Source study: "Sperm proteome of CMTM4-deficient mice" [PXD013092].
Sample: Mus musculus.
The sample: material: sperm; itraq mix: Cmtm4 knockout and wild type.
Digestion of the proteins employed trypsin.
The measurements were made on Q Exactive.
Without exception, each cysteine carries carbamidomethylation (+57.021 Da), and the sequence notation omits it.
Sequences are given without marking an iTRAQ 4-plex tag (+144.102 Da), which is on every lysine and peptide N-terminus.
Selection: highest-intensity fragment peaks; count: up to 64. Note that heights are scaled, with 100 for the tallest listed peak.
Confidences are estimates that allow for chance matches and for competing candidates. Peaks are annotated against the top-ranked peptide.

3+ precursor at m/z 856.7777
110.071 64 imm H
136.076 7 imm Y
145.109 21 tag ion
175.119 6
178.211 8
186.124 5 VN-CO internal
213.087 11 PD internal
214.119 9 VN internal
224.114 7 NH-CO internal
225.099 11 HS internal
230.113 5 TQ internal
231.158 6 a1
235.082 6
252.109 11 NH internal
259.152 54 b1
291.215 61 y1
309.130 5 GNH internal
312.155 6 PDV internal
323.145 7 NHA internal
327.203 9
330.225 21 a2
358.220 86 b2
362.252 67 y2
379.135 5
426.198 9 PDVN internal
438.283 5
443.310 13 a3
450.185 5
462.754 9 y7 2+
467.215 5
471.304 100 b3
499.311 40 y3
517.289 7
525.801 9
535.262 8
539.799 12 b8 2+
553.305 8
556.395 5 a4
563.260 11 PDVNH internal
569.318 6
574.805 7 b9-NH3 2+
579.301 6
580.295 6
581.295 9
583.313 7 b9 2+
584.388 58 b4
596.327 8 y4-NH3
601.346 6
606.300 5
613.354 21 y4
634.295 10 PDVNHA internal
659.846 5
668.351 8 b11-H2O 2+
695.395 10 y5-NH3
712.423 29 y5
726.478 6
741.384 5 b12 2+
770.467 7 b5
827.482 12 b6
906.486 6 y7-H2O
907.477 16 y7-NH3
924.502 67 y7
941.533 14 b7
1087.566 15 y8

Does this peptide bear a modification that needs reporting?
No modifications to list.

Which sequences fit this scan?
NVIIWGNHSSTQYPDVNHAK
Reliability: 0.99

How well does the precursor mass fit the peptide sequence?
Calculated m/z 856.7781 implies an error of -0.5 ppm.